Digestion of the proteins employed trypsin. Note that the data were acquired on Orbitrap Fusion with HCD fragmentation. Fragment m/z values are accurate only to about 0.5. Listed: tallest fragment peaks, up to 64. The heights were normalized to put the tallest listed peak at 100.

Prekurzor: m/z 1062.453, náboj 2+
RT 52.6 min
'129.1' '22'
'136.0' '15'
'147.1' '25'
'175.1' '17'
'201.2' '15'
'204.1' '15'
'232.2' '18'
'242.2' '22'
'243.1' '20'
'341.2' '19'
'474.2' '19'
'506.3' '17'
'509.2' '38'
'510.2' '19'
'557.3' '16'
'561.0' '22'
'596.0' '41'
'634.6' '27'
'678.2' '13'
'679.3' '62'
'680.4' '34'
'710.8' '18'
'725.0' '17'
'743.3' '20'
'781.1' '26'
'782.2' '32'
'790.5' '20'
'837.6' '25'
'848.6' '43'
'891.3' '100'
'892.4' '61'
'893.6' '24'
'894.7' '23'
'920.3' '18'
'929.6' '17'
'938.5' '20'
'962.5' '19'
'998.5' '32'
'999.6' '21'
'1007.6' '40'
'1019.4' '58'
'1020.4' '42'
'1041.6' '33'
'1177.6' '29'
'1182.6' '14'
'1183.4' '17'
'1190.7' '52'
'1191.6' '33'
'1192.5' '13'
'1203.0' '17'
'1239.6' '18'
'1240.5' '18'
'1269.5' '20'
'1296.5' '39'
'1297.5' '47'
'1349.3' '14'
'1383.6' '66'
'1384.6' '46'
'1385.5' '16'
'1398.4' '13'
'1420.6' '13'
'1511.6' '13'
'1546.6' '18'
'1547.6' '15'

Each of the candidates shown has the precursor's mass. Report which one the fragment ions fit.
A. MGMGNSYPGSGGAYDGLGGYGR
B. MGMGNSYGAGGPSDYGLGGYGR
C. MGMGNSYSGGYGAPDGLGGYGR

C
Matched fragment ions of the b and y series: 6 for A, 6 for B and 13 for C.

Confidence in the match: confident
Fragment ions:
* 175.1 = y1 +R
* 232.2 = y2 +G
* 509.2 = y5 +GGY
* 679.3 = y7 +GL
* 891.3 = y9 +PD
* 962.5 = y10 +A
* 1019.4 = y11 +G
* 1182.6 = y12 +Y
* 1239.6 = y13 +G
* 1296.5 = y14 +G
* 1383.6 = y15 +S
* 1546.6 = y16 +Y
* 474.2 = b5-NH3
* 136.0 = imm Y
* 680.4 = y7 isotope
* 892.4 = y9 isotope
* 1020.4 = y11 isotope
* 1240.5 = y13 isotope
* 1384.6 = y15 isotope
* 1547.6 = y16 isotope